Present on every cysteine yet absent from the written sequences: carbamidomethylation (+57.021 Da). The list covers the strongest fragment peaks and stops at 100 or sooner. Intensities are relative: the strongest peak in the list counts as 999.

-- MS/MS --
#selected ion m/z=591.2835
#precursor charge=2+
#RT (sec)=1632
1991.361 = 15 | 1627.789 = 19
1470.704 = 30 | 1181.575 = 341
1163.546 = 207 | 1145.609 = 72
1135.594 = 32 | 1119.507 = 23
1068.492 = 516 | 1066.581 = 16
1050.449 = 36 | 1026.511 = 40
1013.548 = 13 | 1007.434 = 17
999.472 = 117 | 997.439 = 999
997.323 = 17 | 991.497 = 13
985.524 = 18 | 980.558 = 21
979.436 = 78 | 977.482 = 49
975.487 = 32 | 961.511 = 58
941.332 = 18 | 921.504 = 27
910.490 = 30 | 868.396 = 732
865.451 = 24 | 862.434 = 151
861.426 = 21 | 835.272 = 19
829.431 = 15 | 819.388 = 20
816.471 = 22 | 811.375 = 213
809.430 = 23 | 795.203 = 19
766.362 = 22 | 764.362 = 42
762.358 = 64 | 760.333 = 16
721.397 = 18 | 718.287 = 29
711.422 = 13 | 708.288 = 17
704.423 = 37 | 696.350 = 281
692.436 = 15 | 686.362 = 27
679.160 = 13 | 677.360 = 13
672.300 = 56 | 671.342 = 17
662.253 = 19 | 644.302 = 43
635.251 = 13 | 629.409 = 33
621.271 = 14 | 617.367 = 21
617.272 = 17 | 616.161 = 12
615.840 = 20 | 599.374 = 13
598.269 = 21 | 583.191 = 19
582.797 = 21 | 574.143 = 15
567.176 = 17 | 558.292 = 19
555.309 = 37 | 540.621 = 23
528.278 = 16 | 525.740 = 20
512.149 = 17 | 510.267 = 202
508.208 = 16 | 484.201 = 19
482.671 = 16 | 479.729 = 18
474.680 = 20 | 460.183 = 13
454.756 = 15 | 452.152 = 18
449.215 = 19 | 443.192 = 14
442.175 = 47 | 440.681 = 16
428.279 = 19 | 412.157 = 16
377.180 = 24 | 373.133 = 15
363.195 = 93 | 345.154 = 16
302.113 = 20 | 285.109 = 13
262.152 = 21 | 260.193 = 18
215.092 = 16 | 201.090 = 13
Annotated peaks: 262.152 [y_2], 363.195 [y_3], 510.267 [y_4], 696.350 [y_5], 811.375 [y_6], 868.396 [y_7], 997.439 [y_8], 672.300 [b_6], 979.436 [y_8-H2O], 525.740 [y_9-H2O(2+)], 644.302 [a_6], 302.113 [int. DW], 373.133 [int. AEGD]
Candidates: {"LAEGDWFTSR": 0.99}
Theoretical neutral mass: 1180.5513 Da
Mass error: +1.0 ppm
Share of listed intensity explained: 47%
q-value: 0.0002
Precursor neutral mass: 1180.552 Da
Order taken from the database: L1-A2, S9-R10

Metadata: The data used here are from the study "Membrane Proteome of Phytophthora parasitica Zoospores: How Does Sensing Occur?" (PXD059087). In terms of species, the sample is from Phytophthora nicotianae. Experimental condition: material: zoospore flagella membrane fraction; time: zoospore stage; medium: V8 liquid medium, then 2% water agar for 7 days, zoospores released in water; extract: membrane-enriched (Mem-PER), SDS-PAGE gel band in-gel tryptic digest. The proteins had been digested by trypsin. Data were collected on timsTOF Pro.